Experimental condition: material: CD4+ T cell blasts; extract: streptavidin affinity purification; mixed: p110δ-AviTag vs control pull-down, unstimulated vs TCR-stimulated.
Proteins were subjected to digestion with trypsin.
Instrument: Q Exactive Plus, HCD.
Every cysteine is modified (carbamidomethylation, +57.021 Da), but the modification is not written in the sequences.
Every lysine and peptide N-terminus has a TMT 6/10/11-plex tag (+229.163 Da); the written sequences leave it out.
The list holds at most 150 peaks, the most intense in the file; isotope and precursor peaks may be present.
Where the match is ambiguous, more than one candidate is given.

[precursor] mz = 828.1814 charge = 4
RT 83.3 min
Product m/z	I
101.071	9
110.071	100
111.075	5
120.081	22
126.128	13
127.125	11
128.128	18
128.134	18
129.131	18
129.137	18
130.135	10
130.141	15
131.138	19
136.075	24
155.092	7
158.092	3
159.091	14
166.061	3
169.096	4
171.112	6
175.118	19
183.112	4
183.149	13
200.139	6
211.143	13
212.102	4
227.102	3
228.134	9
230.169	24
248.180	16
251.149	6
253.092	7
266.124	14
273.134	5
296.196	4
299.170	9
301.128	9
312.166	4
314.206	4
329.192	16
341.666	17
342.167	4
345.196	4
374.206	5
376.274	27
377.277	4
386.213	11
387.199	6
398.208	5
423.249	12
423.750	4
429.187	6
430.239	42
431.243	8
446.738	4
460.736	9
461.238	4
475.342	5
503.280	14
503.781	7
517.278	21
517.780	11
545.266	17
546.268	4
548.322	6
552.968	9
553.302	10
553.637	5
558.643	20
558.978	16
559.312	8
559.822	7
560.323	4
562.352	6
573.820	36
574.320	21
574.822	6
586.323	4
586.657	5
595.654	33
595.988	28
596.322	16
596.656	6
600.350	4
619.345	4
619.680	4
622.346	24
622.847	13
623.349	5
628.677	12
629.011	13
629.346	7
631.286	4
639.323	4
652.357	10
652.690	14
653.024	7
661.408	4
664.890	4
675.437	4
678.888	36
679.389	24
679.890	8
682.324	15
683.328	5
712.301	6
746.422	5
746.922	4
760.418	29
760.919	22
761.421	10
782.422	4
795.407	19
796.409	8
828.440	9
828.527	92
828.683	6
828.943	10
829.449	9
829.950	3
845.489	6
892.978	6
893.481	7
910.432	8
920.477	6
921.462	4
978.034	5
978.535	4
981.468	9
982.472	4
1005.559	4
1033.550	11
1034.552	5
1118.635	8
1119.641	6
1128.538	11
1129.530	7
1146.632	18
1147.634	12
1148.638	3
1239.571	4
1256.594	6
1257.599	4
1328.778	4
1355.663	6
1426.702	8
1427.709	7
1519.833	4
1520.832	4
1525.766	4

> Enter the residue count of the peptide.
Peptide length = 26 residues.

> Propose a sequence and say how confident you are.
EREEFLIPIYHQVAVQFADLHDTPGR
Estimated probability: 0.99

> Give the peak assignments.
175.118 y1
329.192 y3
430.239 y4
545.266 y5
273.134 y5++
682.324 y6
341.666 y6++
795.407 y7
398.208 y7++
910.432 y8
981.468 y9
1128.538 y10
1256.594 y11
1355.663 y12
1426.702 y13
1525.766 y14
387.199 b4++
460.736 b5++
1033.550 b6
517.278 b6++
1146.632 b7
573.820 b7++
622.346 b8++
678.888 b9++
1519.833 b10
760.418 b10++
552.968 b11+++
892.978 b12++
595.654 b12+++
628.677 b13+++
978.034 b14++
652.357 b14+++
158.092 y1-NH3
312.166 y3-NH3
1239.571 y11-NH3
1005.559 a6
1118.635 a7
171.112 internal VA
183.149 internal IP-CO
200.139 internal QV-CO
211.143 internal IP
228.134 internal QV
251.149 internal LH
253.092 internal HD
266.124 internal HQ
299.170 internal QVA
301.128 internal YH
374.206 internal PIY
429.187 internal YHQ
639.323 internal PIYHQ
101.071 immonium Q
110.071 immonium H
120.081 immonium F
136.075 immonium Y
230.169 intact tag
126.128 reporter ion
127.125 reporter ion
128.128 reporter ion
128.134 reporter ion
129.131 reporter ion
129.137 reporter ion
130.135 reporter ion
130.141 reporter ion
131.138 reporter ion
111.075 immonium H M+1
342.167 y6++ M+1
431.243 y4 M+1
461.238 b5++ M+1
517.780 b6++ M+1
546.268 y5 M+1
553.302 b11+++ M+1
553.637 b11+++ M+2
574.320 b7++ M+1
574.822 b7++ M+2
595.988 b12+++ M+1
596.322 b12+++ M+2
596.656 b12+++ M+3
622.847 b8++ M+1
623.349 b8++ M+2
629.011 b13+++ M+1
629.346 b13+++ M+2
652.690 b14+++ M+1
653.024 b14+++ M+2
679.389 b9++ M+1
679.890 b9++ M+2
683.328 y6 M+1
760.919 b10++ M+1
761.421 b10++ M+2
796.409 y7 M+1
893.481 b12++ M+1
978.535 b14++ M+1
982.472 y9 M+1
1034.552 b6 M+1
1119.641 a7 M+1
1147.634 b7 M+1
1148.638 b7 M+2
1257.599 y11 M+1
1427.709 y13 M+1
1520.832 b10 M+1

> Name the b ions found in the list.
b4, b5, b6, b7, b8, b9, b10, b11, b12, b13 and b14.